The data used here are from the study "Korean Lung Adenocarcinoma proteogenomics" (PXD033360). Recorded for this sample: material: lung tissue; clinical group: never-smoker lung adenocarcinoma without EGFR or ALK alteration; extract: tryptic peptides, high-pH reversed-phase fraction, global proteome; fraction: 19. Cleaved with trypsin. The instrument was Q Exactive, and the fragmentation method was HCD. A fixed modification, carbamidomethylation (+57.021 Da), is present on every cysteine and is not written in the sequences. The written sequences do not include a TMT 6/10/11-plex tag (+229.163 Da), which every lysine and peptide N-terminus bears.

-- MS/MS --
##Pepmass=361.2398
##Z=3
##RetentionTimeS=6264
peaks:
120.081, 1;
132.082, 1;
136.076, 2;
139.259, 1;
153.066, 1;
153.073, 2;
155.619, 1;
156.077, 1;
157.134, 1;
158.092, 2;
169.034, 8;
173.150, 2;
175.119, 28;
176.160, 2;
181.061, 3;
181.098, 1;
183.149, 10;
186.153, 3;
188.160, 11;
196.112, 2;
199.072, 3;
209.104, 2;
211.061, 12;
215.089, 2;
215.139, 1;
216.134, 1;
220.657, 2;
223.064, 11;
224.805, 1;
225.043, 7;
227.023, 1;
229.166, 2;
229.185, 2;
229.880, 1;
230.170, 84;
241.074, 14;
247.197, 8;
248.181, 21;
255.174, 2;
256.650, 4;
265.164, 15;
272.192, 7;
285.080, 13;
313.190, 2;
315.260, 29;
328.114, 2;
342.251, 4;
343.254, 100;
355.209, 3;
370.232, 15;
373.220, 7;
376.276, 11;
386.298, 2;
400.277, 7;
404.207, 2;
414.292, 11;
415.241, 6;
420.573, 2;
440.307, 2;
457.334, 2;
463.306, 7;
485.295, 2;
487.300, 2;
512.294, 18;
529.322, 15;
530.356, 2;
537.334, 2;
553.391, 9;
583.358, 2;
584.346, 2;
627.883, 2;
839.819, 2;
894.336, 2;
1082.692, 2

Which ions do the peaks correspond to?
  175.119 y1 +R
  529.322 y4 +PTR
  265.164 y4^2
  370.232 y6^2 +PI
  343.254 b1 +I
  440.307 b2 +P
  553.391 b3 +I
  158.092 y1-NH3
  415.241 y3-NH3
  512.294 y4-NH3
  256.650 y4-NH3^2
  313.190 y5-NH3^2
  315.260 a1
  355.209 PTR internal
  230.170 intact tag

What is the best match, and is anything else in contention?
IPIPTRR
ID confidence: fairly high, 85%
Could also be: other - very low, 15%

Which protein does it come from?
Phospholipase D1 (PLD1, Q13393), residues 139 to 145.